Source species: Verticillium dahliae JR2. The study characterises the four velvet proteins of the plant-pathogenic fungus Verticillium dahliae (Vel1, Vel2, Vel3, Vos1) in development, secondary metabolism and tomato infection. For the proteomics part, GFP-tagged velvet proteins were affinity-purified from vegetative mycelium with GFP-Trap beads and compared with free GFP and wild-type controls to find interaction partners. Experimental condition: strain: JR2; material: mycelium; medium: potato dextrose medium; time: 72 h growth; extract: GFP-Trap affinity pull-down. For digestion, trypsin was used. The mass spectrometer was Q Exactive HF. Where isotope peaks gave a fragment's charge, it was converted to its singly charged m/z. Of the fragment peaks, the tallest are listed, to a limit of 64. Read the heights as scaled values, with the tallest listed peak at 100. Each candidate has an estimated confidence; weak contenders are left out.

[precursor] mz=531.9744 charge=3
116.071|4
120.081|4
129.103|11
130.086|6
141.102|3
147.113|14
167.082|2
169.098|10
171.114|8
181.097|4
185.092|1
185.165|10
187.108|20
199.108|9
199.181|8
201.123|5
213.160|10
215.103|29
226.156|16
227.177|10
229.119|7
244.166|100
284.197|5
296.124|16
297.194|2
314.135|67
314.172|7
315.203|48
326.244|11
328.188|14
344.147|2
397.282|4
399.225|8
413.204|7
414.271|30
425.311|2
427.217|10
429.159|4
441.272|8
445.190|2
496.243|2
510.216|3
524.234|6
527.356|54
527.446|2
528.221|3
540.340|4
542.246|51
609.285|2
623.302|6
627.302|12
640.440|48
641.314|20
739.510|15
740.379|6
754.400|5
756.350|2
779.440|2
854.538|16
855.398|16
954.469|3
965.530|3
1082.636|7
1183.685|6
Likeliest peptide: VDVPTDIDVILVAPK - firm, 99%
Formula: C73H124N16O23
Theoretical neutral mass: 1592.9025 Da
Precursor error: -0.7 ppm
Intensity explained: 91%
Backbone bonds with an ion: 13 of 14
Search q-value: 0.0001
Stretches of unproven order: V1-D2
Matched peaks: y1+ (147.113), y2+ (244.166), y3+ (315.203), y4+ (414.271), y5+ (527.356), y6+ (640.440), y7+ (739.510), y8+ (854.538), y10+ (1082.636), y11+ (1183.685), b2+ (215.103), b3+ (314.172), b6+ (627.302), b7+ (740.379), y1-H2O+ (129.103), y1-NH3+ (130.086), y2-H2O+ (226.156), y3-H2O+ (297.194), b6-H2O+ (609.285), a2+ (187.108), internal-AP-CO (141.102), internal-AP (169.098), internal-VA (171.114), internal-PT-H2O (181.097), internal-VI-CO (185.165), internal-PT (199.108), internal-IL-CO (199.181), internal-DI-CO (201.123), internal-VI (213.160), internal-IL (227.177), internal-DI (229.119), internal-LVA (284.197), internal-PTD-H2O (296.124), internal-PTD (314.135), internal-VIL (326.244), internal-IDV (328.188), internal-DID (344.147), internal-ILVA (397.282), internal-DVPT (413.204), internal-VILV (425.311), internal-PTDI (427.217), internal-IDVI (441.272), internal-TDID (445.190), internal-PTDID (542.246), internal-PTDIDV (641.314)